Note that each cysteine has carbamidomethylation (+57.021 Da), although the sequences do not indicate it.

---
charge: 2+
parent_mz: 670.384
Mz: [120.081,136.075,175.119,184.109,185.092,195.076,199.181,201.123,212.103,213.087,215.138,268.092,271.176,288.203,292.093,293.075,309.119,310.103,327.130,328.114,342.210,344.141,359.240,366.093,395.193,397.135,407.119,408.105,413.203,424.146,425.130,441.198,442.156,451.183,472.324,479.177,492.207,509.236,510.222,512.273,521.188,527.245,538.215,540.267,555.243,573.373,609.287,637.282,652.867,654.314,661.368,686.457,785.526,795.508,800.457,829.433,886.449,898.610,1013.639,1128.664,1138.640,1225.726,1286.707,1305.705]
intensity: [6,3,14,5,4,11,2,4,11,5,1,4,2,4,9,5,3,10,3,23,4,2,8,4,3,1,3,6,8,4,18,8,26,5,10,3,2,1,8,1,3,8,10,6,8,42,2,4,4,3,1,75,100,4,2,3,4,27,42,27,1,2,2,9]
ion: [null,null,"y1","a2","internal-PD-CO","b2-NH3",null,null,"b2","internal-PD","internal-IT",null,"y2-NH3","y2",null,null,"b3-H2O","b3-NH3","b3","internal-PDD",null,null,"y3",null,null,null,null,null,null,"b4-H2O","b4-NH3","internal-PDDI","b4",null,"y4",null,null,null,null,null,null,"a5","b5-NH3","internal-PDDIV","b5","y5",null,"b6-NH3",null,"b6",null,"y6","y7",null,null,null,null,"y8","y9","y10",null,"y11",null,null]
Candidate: NPDDIVITLAIR
Estimated confidence: 0.99
Mods: none | Share of listed intensity explained: 81% | Backbone bonds with an ion: 11 of 11 | From protein: 3-ketoacyl-CoA thiolase (SMACR_07268, A0A8S8ZS70) | Observed mass: 1338.753 Da | Residues the ladder does not order: none

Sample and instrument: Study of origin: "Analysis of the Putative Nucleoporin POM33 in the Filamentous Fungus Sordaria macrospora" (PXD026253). Taxonomy: Sordaria macrospora. The sample: material: mycelium; medium: biomalt maize medium (BMM), liquid; time: 3 days growth; extract: anti-TagRFP-T pulldown, in-gel tryptic digest. The digestion used trypsin. The mass spectrometer used for acquisition was Q Exactive HF. These are deconvoluted peaks, so an ion of higher charge, the precursor included, can appear at its 1+ m/z.